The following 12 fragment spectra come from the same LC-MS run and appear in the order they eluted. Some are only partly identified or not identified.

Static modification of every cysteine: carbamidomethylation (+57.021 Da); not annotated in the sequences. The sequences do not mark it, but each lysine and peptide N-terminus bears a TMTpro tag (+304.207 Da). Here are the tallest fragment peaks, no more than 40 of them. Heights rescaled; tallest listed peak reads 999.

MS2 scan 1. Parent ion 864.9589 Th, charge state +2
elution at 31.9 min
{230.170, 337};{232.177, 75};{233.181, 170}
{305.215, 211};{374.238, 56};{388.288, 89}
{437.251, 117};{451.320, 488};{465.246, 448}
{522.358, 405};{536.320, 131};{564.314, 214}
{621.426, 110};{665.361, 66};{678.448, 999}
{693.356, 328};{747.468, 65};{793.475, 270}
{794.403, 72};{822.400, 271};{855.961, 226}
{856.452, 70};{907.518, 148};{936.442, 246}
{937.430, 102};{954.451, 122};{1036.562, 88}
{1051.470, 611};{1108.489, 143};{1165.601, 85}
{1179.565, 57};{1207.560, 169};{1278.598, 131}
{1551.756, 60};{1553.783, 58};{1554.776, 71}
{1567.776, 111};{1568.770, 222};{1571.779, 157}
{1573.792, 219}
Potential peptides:
* CVEENN[+0.9840]GVAK - 0.99
Error: +1.3 ppm; Measured neutral mass: 1727.903 Da
Peaks accounted for: 305.215 is intact tag, 437.251 is a1, 451.320 is y1, 465.246 is b1, 522.358 is y2, 536.320 is a2, 564.314 is b2, 621.426 is y3, 665.361 is a3, 678.448 is y4, 693.356 is b3, 793.475 is y5, 794.403 is a4, 822.400 is b4, 855.961 is p-H2O^2, 856.452 is p-NH3^2, 907.518 is y6, 936.442 is b5, 1036.562 is y7, 1051.470 is b6, 1108.489 is b7, 1165.601 is y8, 1179.565 is a8, 1207.560 is b8, 1278.598 is b9

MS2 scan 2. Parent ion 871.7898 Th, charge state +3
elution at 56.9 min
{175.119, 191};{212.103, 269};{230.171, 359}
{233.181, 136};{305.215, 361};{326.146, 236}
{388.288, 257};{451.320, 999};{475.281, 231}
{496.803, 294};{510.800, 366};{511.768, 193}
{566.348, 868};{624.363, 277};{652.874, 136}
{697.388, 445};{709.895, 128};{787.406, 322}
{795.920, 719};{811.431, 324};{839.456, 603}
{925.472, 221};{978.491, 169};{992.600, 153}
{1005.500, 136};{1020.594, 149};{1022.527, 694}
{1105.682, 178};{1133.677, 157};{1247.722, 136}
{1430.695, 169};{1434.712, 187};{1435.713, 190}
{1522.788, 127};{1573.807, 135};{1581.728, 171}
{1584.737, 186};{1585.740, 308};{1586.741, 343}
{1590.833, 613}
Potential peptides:
* RFVQNALNGNGDPNNMDK at M+1 - 0.99
Measured neutral mass: 2612.348 Da (M+1 peak)
Peaks accounted for: 212.103 is int PN, 305.215 is intact tag, 326.146 is int PNN, 451.320 is y1, 475.281 is b5^2, 510.800 is b6^2, 511.768 is y6^2, 566.348 is y2, 624.363 is b8^2, 652.874 is b9^2, 697.388 is y3, 709.895 is b10^2, 787.406 is b12-NH3^2, 795.920 is b12^2, 811.431 is y4, 925.472 is y5, 992.600 is a6, 1005.500 is y6-NH3, 1020.594 is b6, 1022.527 is y6, 1105.682 is a7, 1133.677 is b7, 1247.722 is b8, 1573.807 is b12-NH3, 1590.833 is b12

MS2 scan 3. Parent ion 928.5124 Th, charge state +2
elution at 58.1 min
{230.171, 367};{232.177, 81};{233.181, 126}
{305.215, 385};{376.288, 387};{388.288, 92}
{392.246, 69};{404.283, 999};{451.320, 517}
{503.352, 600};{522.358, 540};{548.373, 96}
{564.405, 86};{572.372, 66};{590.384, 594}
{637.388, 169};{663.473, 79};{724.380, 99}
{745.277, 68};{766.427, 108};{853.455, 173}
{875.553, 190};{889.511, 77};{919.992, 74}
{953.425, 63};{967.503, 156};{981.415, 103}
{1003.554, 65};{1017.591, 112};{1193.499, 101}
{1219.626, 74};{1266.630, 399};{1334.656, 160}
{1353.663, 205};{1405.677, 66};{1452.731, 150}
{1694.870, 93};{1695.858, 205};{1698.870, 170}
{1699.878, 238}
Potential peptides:
* VVSPW[+15.9949]NSEDAK - 0.40
Measured neutral mass: 1855.010 Da
Peaks accounted for: 305.215 is intact tag, 376.288 is a1, 404.283 is b1, 451.320 is y1, 503.352 is b2, 522.358 is y2, 572.372 is b3-H2O, 590.384 is b3, 637.388 is y3, 745.277 is int PW[+15.9949]NSED, 766.427 is y4, 853.455 is y5, 889.511 is b5, 919.992 is p-NH3^2, 967.503 is y6, 1003.554 is b6, 1219.626 is b8, 1266.630 is y8, 1334.656 is b9, 1353.663 is y9, 1452.731 is y10

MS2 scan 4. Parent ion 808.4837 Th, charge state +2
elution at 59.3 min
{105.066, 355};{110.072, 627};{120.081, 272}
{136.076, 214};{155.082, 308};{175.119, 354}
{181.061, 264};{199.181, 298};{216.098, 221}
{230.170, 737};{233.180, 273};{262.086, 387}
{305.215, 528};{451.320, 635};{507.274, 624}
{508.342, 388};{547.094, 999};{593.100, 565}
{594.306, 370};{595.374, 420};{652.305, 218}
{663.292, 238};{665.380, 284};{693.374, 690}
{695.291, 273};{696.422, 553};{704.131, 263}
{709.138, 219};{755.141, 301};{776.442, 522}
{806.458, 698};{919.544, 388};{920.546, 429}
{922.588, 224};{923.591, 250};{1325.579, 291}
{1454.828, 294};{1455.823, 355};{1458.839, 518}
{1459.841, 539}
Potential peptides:
* SDSVLLTSGK at M+1 - 0.99
Measured neutral mass: 1614.953 Da (M+1 peak)
Peaks accounted for: 305.215 is intact tag, 451.320 is y1, 507.274 is b2, 508.342 is y2, 594.306 is b3, 595.374 is y3, 665.380 is a4, 693.374 is b4, 696.422 is y4, 806.458 is b5, 919.544 is b6, 920.546 is b6 isotope, 922.588 is y6, 923.591 is y6 isotope

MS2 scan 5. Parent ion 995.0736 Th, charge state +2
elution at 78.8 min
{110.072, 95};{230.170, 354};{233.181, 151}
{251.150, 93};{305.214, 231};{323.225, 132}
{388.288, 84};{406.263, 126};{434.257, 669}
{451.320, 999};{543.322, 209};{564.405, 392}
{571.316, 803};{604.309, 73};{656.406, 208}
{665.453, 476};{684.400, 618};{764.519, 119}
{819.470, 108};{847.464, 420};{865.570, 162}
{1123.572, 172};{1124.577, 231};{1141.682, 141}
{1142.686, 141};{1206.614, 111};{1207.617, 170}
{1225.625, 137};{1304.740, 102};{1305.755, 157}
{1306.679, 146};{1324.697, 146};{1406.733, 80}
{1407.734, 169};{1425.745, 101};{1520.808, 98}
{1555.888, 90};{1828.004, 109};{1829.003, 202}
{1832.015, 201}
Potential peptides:
* EHLYFETVTIK at M+1 - 0.99
Measured neutral mass: 1988.133 Da (M+1 peak)
Peaks accounted for: 110.072 is imm(H), 251.150 is int HL, 305.214 is intact tag, 406.263 is a1, 434.257 is b1, 451.320 is y1, 543.322 is a2, 564.405 is y2, 571.316 is b2, 656.406 is a3, 665.453 is y3, 684.400 is b3, 764.519 is y4, 819.470 is a4, 847.464 is b4, 865.570 is y5, 1123.572 is b6, 1124.577 is b6 isotope, 1141.682 is y7, 1142.686 is y7 isotope, 1206.614 is b7-H2O, 1207.617 is b7-H2O isotope, 1304.740 is y8, 1305.755 is y8 isotope, 1406.733 is b9-H2O, 1407.734 is b9-H2O isotope

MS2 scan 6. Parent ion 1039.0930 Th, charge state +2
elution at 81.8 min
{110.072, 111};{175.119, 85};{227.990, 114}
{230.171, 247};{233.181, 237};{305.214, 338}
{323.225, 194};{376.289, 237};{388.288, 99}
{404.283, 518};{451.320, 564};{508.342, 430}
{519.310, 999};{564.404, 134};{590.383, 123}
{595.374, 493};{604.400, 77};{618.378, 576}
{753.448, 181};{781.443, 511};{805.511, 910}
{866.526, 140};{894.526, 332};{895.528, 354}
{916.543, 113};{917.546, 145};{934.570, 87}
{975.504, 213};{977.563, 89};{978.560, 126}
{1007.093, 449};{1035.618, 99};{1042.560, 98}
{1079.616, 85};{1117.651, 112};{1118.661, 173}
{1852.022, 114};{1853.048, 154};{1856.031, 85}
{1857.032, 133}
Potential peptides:
* VDVYIM[+15.9949]TQPLSGK at M+2 - 0.98
Measured neutral mass: 2076.171 Da (M+2 peak)
Peaks accounted for: 305.214 is intact tag, 376.289 is a1, 404.283 is b1, 451.320 is y1, 508.342 is y2, 519.310 is b2, 590.383 is a3, 595.374 is y3, 618.378 is b3, 753.448 is a4, 781.443 is b4, 805.511 is y5, 866.526 is a5, 894.526 is b5, 895.528 is b5 isotope, 916.543 is y6-NH3, 917.546 is y6-NH3 isotope, 977.563 is b6-CH4SO, 978.560 is b6-CH4SO isotope, 1117.651 is y8-CH4SO, 1118.661 is y8-CH4SO isotope

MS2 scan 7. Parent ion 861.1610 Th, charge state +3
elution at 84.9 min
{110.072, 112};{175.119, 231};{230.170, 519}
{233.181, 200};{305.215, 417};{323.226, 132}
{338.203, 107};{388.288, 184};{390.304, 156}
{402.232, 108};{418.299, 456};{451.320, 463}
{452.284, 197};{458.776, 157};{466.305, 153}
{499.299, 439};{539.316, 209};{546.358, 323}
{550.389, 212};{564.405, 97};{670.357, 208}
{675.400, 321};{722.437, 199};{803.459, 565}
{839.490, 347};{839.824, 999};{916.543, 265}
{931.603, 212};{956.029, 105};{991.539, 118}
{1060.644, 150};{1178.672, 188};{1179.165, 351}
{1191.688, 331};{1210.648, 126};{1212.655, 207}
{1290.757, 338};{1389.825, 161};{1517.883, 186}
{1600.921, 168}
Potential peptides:
* LQEQLM[+15.9949]GAVVMEKPNIR at M+1 - 0.99
Measured neutral mass: 2580.461 Da (M+1 peak)
Peaks accounted for: 175.119 is y1, 305.215 is intact tag, 390.304 is a1, 418.299 is b1, 466.305 is y5^2, 499.299 is y4, 546.358 is b2, 675.400 is b3, 803.459 is b4, 839.490 is p-CH4SO^3, 839.824 is p-CH4SO^3 isotope, 916.543 is b5, 931.603 is y5, 1060.644 is y6, 1191.688 is y7, 1290.757 is y8, 1389.825 is y9, 1517.883 is y11, 1600.921 is y12-CH4SO

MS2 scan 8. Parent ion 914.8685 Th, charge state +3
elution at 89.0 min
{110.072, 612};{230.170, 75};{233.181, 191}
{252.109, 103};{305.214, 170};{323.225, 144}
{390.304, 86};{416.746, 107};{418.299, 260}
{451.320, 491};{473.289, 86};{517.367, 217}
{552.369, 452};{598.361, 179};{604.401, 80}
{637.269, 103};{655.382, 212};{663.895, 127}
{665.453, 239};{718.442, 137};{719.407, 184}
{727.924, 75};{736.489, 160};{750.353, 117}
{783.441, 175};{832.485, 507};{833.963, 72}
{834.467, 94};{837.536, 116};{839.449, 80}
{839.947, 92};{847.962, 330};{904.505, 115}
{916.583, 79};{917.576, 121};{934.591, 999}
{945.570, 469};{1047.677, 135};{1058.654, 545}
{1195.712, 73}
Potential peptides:
* LVSNNILHNQQELPTALTK at M+1 - 0.99
Measured neutral mass: 2741.584 Da (M+1 peak)
Peaks accounted for: 110.072 is imm(H), 252.109 is int HN, 305.214 is intact tag, 390.304 is a1, 418.299 is b1, 451.320 is y1, 517.367 is b2, 552.369 is y2, 598.361 is b8^2, 604.401 is b3, 655.382 is b9^2, 665.453 is y3, 718.442 is b4, 719.407 is b10^2, 736.489 is y4, 783.441 is b11^2, 832.485 is b5, 833.963 is y12-NH3^2, 834.467 is y12-NH3^2 isotope, 837.536 is y5, 839.449 is b12-NH3^2, 839.947 is b12-NH3^2 isotope, 847.962 is b12^2, 904.505 is b13^2, 916.583 is y6-H2O, 917.576 is a6, 934.591 is y6, 945.570 is b6, 1047.677 is y7, 1058.654 is b7, 1195.712 is b8

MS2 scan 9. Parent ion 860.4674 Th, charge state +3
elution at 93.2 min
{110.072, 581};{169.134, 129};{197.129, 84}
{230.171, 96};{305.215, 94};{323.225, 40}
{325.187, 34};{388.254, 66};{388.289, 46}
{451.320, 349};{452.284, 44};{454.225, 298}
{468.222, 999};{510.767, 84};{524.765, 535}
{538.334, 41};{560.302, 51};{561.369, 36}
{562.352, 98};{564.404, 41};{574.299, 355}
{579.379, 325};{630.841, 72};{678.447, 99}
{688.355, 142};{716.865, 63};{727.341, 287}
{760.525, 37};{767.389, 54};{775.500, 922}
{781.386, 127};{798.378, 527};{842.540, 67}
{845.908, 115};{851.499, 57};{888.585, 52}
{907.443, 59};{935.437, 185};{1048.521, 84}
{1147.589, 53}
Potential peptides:
* FCDAHLVLDGEEIPVQK at M+1 - 0.99
Measured neutral mass: 2578.380 Da (M+1 peak)
Peaks accounted for: 110.072 is imm(H), 169.134 is int PV-CO, 197.129 is int PV, 305.215 is intact tag, 325.187 is int PVQ, 388.254 is y4^2, 451.320 is y1, 452.284 is b1, 468.222 is b5^2, 524.765 is b6^2, 561.369 is y2-H2O, 562.352 is y2-NH3, 574.299 is b7^2, 579.379 is y2, 630.841 is b8^2, 678.447 is y3, 688.355 is b9^2, 716.865 is b10^2, 727.341 is b3, 775.500 is y4, 781.386 is b11^2, 798.378 is b4, 845.908 is b12^2, 888.585 is y5, 907.443 is a5, 935.437 is b5, 1048.521 is b6, 1147.589 is b7

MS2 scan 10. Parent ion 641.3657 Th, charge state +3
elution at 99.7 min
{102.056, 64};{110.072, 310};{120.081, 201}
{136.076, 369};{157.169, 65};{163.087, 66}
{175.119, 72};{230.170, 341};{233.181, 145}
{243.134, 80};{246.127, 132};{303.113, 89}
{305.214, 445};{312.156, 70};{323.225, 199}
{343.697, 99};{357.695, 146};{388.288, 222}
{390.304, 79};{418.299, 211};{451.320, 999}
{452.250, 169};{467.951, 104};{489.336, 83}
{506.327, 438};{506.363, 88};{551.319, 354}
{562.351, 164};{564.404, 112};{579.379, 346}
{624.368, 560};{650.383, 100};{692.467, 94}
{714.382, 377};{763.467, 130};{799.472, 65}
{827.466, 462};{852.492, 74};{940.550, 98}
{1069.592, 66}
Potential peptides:
* M[+15.9949]VYLLECLQK at M+1 - 0.99
Measured neutral mass: 1921.075 Da (M+1 peak)
Peaks accounted for: 102.056 is imm(E), 136.076 is imm(Y), 243.134 is int LE, 305.214 is intact tag, 451.320 is y1, 452.250 is b1, 551.319 is b2, 562.351 is y2-NH3, 579.379 is y2, 650.383 is b3-CH4SO, 692.467 is y3, 714.382 is b3, 763.467 is b4-CH4SO, 799.472 is a4, 827.466 is b4, 852.492 is y4, 940.550 is b5, 1069.592 is b6

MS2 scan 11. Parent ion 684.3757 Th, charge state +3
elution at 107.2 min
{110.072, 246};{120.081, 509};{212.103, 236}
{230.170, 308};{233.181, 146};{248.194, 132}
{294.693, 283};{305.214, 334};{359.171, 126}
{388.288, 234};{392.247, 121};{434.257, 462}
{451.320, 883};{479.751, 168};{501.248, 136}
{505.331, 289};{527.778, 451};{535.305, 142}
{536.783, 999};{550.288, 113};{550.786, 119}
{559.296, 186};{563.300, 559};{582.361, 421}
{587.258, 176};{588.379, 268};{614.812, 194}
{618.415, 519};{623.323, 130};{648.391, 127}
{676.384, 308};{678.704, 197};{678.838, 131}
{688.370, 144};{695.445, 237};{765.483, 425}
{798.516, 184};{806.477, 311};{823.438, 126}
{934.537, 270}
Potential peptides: no confident match
Measured neutral mass: 2050.105 Da

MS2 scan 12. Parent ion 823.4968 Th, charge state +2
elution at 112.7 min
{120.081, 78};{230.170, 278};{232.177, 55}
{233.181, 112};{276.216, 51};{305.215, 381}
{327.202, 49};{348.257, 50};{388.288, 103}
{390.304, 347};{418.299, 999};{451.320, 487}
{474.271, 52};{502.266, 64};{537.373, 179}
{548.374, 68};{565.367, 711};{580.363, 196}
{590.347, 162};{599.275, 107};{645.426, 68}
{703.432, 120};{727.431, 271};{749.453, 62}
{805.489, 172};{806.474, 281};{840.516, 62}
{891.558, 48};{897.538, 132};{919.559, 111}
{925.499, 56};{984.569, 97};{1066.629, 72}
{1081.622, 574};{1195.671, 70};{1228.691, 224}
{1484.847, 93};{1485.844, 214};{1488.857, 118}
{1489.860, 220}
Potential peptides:
* LFPSGLFEK - 0.99
Error: +3.3 ppm; Measured neutral mass: 1644.979 Da
Peaks accounted for: 120.081 is imm(F), 305.215 is intact tag, 390.304 is a1, 418.299 is b1, 451.320 is y1, 502.266 is int PSGLF, 537.373 is a2, 565.367 is b2, 580.363 is y2, 727.431 is y3, 749.453 is b4, 806.474 is b5, 840.516 is y4, 891.558 is a6, 897.538 is y5, 919.559 is b6, 984.569 is y6, 1066.629 is b7, 1081.622 is y7, 1195.671 is b8, 1228.691 is y8

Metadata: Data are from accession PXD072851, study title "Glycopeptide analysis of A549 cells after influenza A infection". Recorded for this sample: organism: Homo sapiens; influenza A virus; strain: A549; material: cells; fraction: F13. Peptides were produced with trypsin as the protease. The fragments were produced by HCD.